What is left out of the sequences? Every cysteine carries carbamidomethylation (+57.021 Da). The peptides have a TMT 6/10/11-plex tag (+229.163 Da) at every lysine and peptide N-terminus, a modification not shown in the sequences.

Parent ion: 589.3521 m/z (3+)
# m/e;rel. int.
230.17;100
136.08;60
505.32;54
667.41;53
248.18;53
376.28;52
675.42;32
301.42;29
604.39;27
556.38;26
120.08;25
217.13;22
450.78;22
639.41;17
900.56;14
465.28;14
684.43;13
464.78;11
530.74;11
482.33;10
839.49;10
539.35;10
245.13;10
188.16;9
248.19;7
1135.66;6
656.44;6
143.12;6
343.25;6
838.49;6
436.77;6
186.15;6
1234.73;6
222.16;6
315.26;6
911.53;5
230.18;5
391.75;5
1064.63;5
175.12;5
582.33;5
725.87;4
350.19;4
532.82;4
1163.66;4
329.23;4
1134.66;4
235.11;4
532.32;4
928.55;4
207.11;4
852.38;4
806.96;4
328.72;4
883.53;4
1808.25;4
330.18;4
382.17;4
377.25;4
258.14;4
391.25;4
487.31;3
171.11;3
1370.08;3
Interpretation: LRGQPFYAVEK (prob. 0.99)
Mods: only the fixed ones
Molecular formula: C77[13C]8H134N18[15N]2O20
Theoretical neutral mass: 1765.0292 Da
Precursor mass error: +3.0 ppm
Intensity explained: 67%
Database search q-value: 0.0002
Protein: Lipoma-preferred partner homolog (Lpp, Q8BFW7)
What each peak is:
m/z 376.28: y1 +K
m/z 505.32: y2 +E
m/z 604.39: y3 +V
m/z 675.42: y4 +A
m/z 838.49: y5 +Y
m/z 343.25: b1 +L
m/z 556.38: b3 +RG
m/z 684.43: b4 +Q
m/z 391.25: b5^2+ +P
m/z 928.55: b6 +F
m/z 464.78: b6^2+
m/z 487.31: y2-18
m/z 482.33: b2-17
m/z 539.35: b3-17
m/z 667.41: b4-17
m/z 911.53: b6-17
m/z 315.26: a1
m/z 656.44: a4
m/z 900.56: a6
m/z 143.12: AV-28 internal
m/z 171.11: AV internal
m/z 207.11: YA-28 internal
m/z 217.13: PF-28 internal
m/z 235.11: YA internal
m/z 245.13: PF internal
m/z 120.08: imm. F
m/z 136.08: imm. Y
m/z 230.17: tag ion

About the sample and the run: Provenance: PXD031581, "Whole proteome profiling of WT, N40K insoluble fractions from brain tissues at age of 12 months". Sample species: Mus musculus. Sample details: run type: fraction series; material: hippocampus; time: 12 months of age; extract: RIPA-insoluble fraction (8 M urea, 2% SDS); tmt mix: wild type and N40K transgenic; fraction: 25. enzyme=trypsin. Instrument: Q Exactive HF; fragmentation: HCD.